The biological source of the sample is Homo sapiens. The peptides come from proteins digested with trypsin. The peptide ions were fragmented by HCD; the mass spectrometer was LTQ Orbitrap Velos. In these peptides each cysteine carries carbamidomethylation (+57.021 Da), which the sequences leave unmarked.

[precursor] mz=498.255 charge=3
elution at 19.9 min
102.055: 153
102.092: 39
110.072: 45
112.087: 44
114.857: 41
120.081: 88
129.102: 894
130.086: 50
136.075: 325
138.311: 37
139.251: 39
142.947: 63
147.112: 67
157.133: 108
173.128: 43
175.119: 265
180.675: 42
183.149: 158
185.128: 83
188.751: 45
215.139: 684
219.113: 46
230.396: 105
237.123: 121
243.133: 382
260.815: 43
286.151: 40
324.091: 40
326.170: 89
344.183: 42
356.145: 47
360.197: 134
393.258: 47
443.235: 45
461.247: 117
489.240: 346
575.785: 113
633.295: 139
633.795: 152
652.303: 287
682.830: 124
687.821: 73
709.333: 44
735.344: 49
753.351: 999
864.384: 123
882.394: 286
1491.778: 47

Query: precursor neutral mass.
Neutral mass = 3 × (m/z − 1.00728) = 1491.743 Da.

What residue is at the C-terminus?
Arginine, R.

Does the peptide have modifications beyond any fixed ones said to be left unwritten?
No reportable modification.

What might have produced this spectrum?
  KVDNDYNALRER (99%)

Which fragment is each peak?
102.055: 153 imm E
102.092: 39 n/a
110.072: 45 n/a
112.087: 44 imm R-17
114.857: 41 n/a
120.081: 88 n/a
129.102: 894 n/a
130.086: 50 n/a
136.075: 325 imm Y
138.311: 37 n/a
139.251: 39 n/a
142.947: 63 n/a
147.112: 67 n/a
157.133: 108 n/a
173.128: 43 n/a
175.119: 265 y1
180.675: 42 n/a
183.149: 158 n/a
185.128: 83 n/a
188.751: 45 n/a
215.139: 684 n/a
219.113: 46 n/a
230.396: 105 n/a
237.123: 121 n/a
243.133: 382 n/a
260.815: 43 n/a
286.151: 40 y2-18
324.091: 40 n/a
326.170: 89 b3-17
344.183: 42 n/a
356.145: 47 n/a
360.197: 134 n/a
393.258: 47 n/a
443.235: 45 y3-17
461.247: 117 y7^2+
489.240: 346 n/a
575.785: 113 y9^2+
633.295: 139 y10^2+
633.795: 152 y10^2+ M+1
652.303: 287 n/a
682.830: 124 y11^2+
687.821: 73 n/a
709.333: 44 n/a
735.344: 49 n/a
753.351: 999 n/a
864.384: 123 n/a
882.394: 286 n/a
1491.778: 47 n/a